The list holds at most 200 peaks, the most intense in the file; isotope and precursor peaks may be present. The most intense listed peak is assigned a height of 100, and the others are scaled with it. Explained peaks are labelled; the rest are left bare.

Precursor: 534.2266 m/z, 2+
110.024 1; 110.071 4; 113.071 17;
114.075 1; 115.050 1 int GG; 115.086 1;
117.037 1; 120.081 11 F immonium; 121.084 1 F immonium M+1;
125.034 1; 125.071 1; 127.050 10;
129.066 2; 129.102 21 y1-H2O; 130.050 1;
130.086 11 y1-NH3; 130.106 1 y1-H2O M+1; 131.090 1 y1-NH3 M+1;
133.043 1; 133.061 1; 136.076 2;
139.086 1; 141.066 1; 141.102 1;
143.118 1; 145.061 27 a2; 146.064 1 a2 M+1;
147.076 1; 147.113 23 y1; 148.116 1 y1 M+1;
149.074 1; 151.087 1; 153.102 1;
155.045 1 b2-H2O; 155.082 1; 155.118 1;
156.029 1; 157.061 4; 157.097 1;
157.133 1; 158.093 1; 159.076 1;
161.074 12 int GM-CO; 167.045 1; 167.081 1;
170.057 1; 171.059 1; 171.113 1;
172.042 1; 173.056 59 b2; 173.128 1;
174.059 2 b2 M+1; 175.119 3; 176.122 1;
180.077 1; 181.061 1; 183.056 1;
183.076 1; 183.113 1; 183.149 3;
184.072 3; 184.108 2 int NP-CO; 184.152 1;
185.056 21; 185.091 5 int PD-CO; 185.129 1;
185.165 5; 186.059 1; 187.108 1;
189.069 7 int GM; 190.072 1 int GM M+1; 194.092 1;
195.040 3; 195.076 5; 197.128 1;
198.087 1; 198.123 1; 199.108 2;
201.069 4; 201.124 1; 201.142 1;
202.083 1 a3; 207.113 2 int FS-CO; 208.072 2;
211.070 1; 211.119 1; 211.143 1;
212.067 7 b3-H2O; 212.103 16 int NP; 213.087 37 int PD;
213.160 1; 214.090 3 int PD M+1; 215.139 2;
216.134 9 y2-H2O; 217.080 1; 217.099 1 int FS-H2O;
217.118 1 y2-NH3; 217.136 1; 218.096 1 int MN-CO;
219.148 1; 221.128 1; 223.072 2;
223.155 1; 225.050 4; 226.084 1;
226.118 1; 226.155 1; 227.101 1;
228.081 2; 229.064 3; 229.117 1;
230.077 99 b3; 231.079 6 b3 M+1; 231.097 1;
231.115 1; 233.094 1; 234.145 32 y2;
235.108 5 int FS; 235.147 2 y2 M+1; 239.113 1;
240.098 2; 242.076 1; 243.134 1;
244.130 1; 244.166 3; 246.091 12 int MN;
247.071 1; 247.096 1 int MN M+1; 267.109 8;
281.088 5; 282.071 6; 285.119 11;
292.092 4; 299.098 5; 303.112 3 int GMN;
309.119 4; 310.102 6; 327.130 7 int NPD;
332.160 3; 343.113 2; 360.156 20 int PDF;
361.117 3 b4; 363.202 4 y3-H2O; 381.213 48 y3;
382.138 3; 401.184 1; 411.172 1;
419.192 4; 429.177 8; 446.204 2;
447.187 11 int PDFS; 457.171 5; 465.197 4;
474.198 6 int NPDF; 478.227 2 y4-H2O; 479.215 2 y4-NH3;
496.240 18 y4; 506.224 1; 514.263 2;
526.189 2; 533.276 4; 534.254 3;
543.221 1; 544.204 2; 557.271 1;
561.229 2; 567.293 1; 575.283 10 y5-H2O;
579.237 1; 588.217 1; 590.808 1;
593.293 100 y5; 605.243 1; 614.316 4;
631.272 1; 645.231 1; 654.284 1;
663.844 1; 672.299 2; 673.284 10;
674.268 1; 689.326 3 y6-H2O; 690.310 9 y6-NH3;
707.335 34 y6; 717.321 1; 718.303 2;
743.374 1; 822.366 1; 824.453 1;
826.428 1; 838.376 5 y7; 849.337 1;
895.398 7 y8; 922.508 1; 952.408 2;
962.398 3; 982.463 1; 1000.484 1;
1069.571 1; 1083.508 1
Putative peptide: DGGMNPDFSK
Conf.: 0.99
Modified residues: none | Elemental formula: C44H66N12O17S | Error: -0.3 ppm | Intensity explained: 72% | Bonds covered: 8 of 9 | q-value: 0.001 | Protein's organism: Spodoptera frugiperda

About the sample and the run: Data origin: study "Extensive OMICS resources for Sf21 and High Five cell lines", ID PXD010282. Organisms in this study: Spodoptera frugiperda and Trichoplusia ni. Conditions of this sample: strain: Sf21; material: cells; extract: tryptic peptides, high pH reversed-phase prefractionated; method: MaxQuant Andromeda peak list, HCD FTMS. Protein digestion was performed with trypsin. Fragment m/z values are singly charged equivalents where a charge could be assigned, and as recorded otherwise.